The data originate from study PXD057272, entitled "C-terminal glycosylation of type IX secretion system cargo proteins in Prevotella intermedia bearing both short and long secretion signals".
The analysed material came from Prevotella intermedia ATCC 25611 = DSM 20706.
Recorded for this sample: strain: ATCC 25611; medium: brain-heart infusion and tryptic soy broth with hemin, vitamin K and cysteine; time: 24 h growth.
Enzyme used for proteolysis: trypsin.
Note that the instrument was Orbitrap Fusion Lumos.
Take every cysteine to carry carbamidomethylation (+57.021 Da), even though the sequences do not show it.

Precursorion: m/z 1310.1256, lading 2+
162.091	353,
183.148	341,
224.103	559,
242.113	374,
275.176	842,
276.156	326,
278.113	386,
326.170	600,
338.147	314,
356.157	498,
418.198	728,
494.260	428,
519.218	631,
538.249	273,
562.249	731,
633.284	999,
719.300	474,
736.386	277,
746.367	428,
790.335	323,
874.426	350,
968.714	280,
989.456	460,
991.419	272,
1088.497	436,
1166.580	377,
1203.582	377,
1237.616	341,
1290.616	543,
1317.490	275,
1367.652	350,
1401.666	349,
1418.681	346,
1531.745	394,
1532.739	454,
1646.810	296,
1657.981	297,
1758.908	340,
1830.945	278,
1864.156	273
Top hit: (+42.01)-AQNYAEAANLLQSTLDQLAGNDEK
Conf.: probable
Molecular formula: C110H175N31O43; Theoretical neutral mass: 2618.2460 Da; Bonds covered: 16 of 23; Measured neutral mass: 2618.237 Da; Residues whose order the peaks leave open: A1-Q2, A5-E6, N9-L10, T14-L15, G20-D22, E23-K24
Annotated peaks:
* 224.10 = b2-H2O+
* 242.11 = b2+
* 276.16 = y2+
* 278.11 = internal NY
* 338.15 = b3-H2O+
* 356.16 = b3+
* 519.22 = b4+
* 562.25 = y5+
* 633.28 = y6+
* 719.30 = b6+
* 746.37 = y7+
* 790.34 = b7+
* 874.43 = y8+
* 989.46 = y9+
* 1088.50 = b10+
* 1203.58 = y11+
* 1290.62 = y12+
* 1401.67 = y13-NH3+
* 1418.68 = y13+
* 1531.75 = y14+
* 1532.74 = y14+ isotope
* 1758.91 = y16+